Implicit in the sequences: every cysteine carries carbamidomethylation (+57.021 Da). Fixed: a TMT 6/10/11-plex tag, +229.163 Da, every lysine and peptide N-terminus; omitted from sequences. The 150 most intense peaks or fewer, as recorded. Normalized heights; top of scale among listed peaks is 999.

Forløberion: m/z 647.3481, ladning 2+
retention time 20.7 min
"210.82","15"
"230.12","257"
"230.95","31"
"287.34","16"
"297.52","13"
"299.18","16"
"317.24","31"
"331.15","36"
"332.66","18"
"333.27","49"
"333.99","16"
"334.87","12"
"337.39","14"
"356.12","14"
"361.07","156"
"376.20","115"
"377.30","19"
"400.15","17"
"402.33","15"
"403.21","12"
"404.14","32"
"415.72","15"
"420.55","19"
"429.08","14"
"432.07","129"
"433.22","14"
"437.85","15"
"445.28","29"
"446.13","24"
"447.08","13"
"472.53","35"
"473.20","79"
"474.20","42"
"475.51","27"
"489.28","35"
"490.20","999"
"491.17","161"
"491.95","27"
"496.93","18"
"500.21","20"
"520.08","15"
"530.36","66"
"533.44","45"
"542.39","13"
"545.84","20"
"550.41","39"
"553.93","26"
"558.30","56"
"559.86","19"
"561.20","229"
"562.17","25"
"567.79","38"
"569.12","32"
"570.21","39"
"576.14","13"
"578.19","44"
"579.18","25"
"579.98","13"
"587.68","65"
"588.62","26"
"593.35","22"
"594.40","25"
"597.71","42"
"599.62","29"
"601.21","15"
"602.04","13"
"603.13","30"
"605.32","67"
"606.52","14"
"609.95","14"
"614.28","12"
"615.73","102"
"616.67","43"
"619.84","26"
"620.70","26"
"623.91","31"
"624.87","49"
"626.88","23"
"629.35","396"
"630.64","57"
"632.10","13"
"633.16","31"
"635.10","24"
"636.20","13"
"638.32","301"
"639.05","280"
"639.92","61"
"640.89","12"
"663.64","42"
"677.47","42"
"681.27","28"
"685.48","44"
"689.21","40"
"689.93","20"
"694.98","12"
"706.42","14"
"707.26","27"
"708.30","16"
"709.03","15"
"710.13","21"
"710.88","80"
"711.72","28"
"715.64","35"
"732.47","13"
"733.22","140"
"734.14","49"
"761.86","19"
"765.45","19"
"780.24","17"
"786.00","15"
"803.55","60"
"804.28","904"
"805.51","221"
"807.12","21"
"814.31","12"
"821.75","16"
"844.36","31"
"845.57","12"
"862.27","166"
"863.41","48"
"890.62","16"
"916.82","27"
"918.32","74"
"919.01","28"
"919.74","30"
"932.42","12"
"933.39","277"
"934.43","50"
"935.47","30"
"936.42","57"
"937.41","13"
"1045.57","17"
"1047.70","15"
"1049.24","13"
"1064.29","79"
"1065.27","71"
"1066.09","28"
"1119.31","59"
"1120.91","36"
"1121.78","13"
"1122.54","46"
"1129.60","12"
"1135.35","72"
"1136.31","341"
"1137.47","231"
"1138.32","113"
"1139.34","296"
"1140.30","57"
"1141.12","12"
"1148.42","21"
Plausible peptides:
  MAEQDNK (99%)
Intensity explained: 46% | Backbone bonds with an ion: 6 of 6 | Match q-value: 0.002 | Neutral mass: 1292.682 Da | Residues whose order the peaks leave open: none
Assigned peaks: 361.07 [b1]; 376.20 [y1]; 377.30 [y1 iso1]; 404.14 [a2]; 432.07 [b2]; 433.22 [b2 iso1]; 473.20 [y2-NH3]; 490.20 [y2]; 491.17 [y2 iso1]; 561.20 [b3]; 562.17 [b3 iso1]; 605.32 [y3]; 638.32 [parent-H2O^2]; 639.05 [parent-NH3^2]; 689.21 [b4]; 733.22 [y4]; 734.14 [y4 iso1]; 804.28 [b5]; 844.36 [y5-H2O]; 862.27 [y5]; 863.41 [y5 iso1]; 918.32 [b6]; 933.39 [y6]; 934.43 [y6 iso1]

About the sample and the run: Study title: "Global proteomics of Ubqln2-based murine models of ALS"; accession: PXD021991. Organisms in this study: Homo sapiens and Mus musculus. Recorded for this sample: material: hippocampus; tmt channels: Ubqln2 knockout and wild type littermates mixed; method: TMT10-plex SPS-MS3, Orbitrap Fusion; fraction: 11. The sample was digested using trypsin. For these spectra the fragmentation method was CID. Expect fragment mass errors of up to 0.5 m/z.